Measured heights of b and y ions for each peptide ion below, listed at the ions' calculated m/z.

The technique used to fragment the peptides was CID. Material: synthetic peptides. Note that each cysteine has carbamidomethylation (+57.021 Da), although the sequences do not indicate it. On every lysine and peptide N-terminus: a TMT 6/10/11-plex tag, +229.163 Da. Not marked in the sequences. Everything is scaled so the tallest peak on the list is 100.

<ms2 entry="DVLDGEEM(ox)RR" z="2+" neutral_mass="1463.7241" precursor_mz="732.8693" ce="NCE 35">
<mz>345.197 397.185 478.255 557.350 560.774 607.298 645.813 672.377 793.362 858.441 987.483 1120.542 1290.620</mz>
<intensity>11 5 2 5 36 5 7 100 57 7 9 7 14</intensity>
<ann>"b1" "y6^2+" "y3" "b3" "y9^2+" "y4" "b9^2+" "b4" "y6" "b6" "b7" "y9" "b9"</ann>
</ms2>

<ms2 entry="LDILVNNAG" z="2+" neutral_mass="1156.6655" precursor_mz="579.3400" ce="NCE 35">
<mz>261.119 343.254 375.162 458.281 474.231 571.365 684.449 783.518 815.426 897.561 1011.604</mz>
<intensity>4 12 28 16 24 92 40 100 4 16 4</intensity>
<ann>"y3" "b1" "y4" "b2" "y5" "b3" "b4" "b5" "y8" "b6" "b7"</ann>
</ms2>

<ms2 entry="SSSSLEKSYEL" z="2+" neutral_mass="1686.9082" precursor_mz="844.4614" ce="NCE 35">
<mz>317.202 404.234 491.266 555.816 578.298 589.345 599.332 632.861 642.848 686.364 691.382 714.393 778.914 820.425 868.498 997.540 1110.624 1197.656 1284.688 1371.720</mz>
<intensity>3 2 6 1 5 21 8 22 3 2 9 35 100 18 13 9 5 4 3 4</intensity>
<ann>"b1" "b2" "b3" "y7^2+" "b4" "b7^2+" "y8^2+" "b8^2+" "y9^2+" "y10^2+" "b5" "b9^2+" "b10^2+" "b6" "y5" "y6" "y7" "y8" "y9" "y10"</ann>
</ms2>

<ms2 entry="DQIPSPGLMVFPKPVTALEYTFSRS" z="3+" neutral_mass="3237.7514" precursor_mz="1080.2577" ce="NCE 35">
<mz>345.197 445.206 473.256 496.251 586.340 587.791 597.299 683.393 760.362 770.425 864.480 867.477 889.405 913.006 924.499 935.039 986.541 1002.489 1033.100 1036.075 1037.583 1083.624 1101.595 1119.142 1158.137 1168.623 1174.574 1175.684 1186.648 1235.174 1240.205 1267.692 1273.642 1278.690 1321.737 1327.217 1370.695 1383.759 1414.760 1447.788 1489.311 1727.953 1825.006 1972.074</mz>
<intensity>16 6 31 4 52 11 3 3 16 20 5 1 3 99 13 53 61 8 14 17 26 2 8 4 3 17 10 14 8 29 10 19 2 4 2 100 44 7 24 7 1 2 30 11</intensity>
<ann>"b1" "y7^2+" "b2" "y4" "b3" "y10^2+" "y5" "b4" "y6" "b5" "y13^2+" "b6" "y7" "y14^2+" "b7" "b13^2+" "y15^2+" "y8" "b15^2+" "y16^2+" "b8" "b16^2+" "y17^2+" "b17^2+" "y18^2+" "b9" "y10" "b18^2+" "y19^2+" "y20^2+" "b19^2+" "b10" "y11" "y21^2+" "b20^2+" "y22^2+" "y12" "y23^2+" "b11" "y24^2+" "b23^2+" "y13" "y14" "y15"</ann>
</ms2>

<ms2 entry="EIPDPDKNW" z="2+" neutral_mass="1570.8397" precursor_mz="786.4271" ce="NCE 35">
<mz>359.213 444.742 472.297 627.361 676.398 684.377 888.478 896.456 1003.505 1100.557 1213.641</mz>
<intensity>4 5 32 7 33 100 80 21 1 24 2</intensity>
<ann>"b1" "y5^2+" "b2" "b7^2+" "y3" "b4" "y5" "b6" "y6" "y7" "y8"</ann>
</ms2>

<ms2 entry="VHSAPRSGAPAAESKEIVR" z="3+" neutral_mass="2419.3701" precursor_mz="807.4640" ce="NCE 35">
<mz>329.239 387.271 439.264 466.298 480.806 482.780 511.291 516.314 545.327 546.809 553.330 580.845 595.336 616.364 624.367 630.854 664.890 666.373 700.409 721.419 728.920 730.894 772.436 774.410 873.572 877.521 899.013 934.531 953.039 960.604 978.047 1017.560 1046.577 1074.102 1089.646 1092.611 1123.636 1160.684 1231.721 1328.774 1456.832 1460.781 1543.864</mz>
<intensity>14 7 6 8 12 1 2 2 1 4 8 4 2 4 11 6 15 8 2 4 8 20 18 18 2 2 20 12 7 17 27 37 100 14 5 5 57 2 1 7 4 6 4</intensity>
<ann>"b1" "y3" "b6^2+" "b2" "y6^2+" "b7^2+" "b8^2+" "y4" "y7^2+" "b9^2+" "b3" "y8^2+" "b10^2+" "y9^2+" "b4" "b11^2+" "y10^2+" "b12^2+" "y11^2+" "b5" "y12^2+" "b13^2+" "y13^2+" "b14^2+" "y5" "b6" "y15^2+" "y16^2+" "b15^2+" "y6" "y17^2+" "b16^2+" "y18^2+" "b17^2+" "y7" "b9" "b18^2+" "y8" "y9" "y10" "y12" "b13" "y13"</ann>
</ms2>

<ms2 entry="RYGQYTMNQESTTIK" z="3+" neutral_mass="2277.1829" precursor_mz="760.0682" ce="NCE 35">
<mz>303.682 346.231 367.711 376.276 386.271 449.243 454.269 489.360 499.766 518.298 549.335 565.287 575.319 590.407 606.356 622.308 640.840 686.337 691.455 734.415 772.895 778.487 794.375 836.924 844.899 865.435 895.422 897.478 907.530 951.964 998.526 1035.588 1129.566 1149.631 1243.609 1280.672 1371.668 1381.719 1500.710</mz>
<intensity>2 3 5 98 11 5 2 65 21 3 6 24 5 74 5 79 11 100 71 23 13 98 56 26 47 11 52 13 48 19 10 13 13 10 10 2 3 3 5</intensity>
<ann>"b3^2+" "y4^2+" "b4^2+" "y1" "b1" "b5^2+" "y6^2+" "y2" "b6^2+" "y7^2+" "b2" "b7^2+" "y8^2+" "y3" "b3" "b8^2+" "y9^2+" "b9^2+" "y4" "b4" "y11^2+" "y5" "b11^2+" "y12^2+" "b12^2+" "y13^2+" "b13^2+" "b5" "y6" "b14^2+" "b6" "y7" "b7" "y8" "b8" "y9" "b9" "y10" "b10"</ann>
</ms2>